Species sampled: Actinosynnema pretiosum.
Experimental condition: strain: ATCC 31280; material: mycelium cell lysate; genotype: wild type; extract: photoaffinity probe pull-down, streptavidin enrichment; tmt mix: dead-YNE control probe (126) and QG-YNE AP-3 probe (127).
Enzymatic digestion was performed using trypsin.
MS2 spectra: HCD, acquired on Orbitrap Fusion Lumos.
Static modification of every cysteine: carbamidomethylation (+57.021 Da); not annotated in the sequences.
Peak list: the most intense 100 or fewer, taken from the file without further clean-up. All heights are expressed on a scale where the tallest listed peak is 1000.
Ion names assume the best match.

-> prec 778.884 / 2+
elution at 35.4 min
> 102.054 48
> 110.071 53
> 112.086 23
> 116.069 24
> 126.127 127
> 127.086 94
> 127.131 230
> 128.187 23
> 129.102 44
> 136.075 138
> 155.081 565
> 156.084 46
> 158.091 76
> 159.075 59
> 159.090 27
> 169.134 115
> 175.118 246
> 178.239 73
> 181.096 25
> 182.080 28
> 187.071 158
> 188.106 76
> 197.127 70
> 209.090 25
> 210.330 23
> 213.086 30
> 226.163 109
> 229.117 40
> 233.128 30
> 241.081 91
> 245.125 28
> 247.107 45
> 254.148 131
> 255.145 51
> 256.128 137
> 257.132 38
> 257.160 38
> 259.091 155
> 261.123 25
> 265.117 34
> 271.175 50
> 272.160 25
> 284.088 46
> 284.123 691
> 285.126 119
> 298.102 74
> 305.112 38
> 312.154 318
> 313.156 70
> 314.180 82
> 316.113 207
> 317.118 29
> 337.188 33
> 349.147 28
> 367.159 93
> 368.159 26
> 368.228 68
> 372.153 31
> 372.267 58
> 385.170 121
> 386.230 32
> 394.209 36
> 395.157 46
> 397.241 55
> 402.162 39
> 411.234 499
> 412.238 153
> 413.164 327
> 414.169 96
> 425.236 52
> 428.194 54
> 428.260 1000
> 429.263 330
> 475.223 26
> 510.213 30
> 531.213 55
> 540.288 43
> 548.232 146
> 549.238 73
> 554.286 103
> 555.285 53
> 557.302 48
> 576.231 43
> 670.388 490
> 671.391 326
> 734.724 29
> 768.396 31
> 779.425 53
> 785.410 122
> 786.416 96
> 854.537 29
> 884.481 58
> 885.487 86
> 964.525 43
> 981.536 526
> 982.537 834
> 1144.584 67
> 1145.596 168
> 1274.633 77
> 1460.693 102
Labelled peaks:
- 175.12: y1 +R
- 428.26: y4 +PGV
- 557.30: y5 +E
- 670.39: y6 +L
- 785.41: y7 +D
- 884.48: y8 +V
- 981.54: y9 +P
- 1144.58: y10 +Y
- 155.08: b2 +PG
- 284.12: b3 +E
- 413.16: b4 +E
- 576.23: b5 +Y
- 158.09: y1-NH3
- 257.16: y2-NH3
- 314.18: y3-NH3
- 411.23: y4-NH3
- 395.16: b4-H2O
- 127.09: a2
- 256.13: a3
- 385.17: a4
- 548.23: a5
- 159.08: int GE-CO
- 169.13: int PV-CO
- 187.07: int GE
- 197.13: int PV
- 229.12: int DL
- 233.13: int YP-CO
- 241.08: int EE-H2O
- 254.15: int PGV
- 259.09: int EE
- 261.12: int YP
- 298.10: int GEE-H2O
- 312.15: int PVD
- 316.11: int GEE
- 425.24: int PVDL
- 102.05: immonium E
- 112.09: immonium R-NH3
- 136.08: immonium Y
- 156.08: b2 13C
- 257.13: a3 13C
- 285.13: b3 13C
- 313.16: int PVD 13C
- 317.12: int GEE 13C
- 412.24: y4-NH3 13C
- 414.17: b4 13C
- 429.26: y4 13C
- 549.24: a5 13C
- 671.39: y6 13C
- 786.42: y7 13C
First choice: PGEEYPVDLEPGVR (secure)
Modifications: none; Elemental formula: C69H105N17O24; Taxon: Actinosynnema pretiosum; Measured neutral mass: 1555.753 Da; Residues the ladder does not order: P1-G2, P11-V13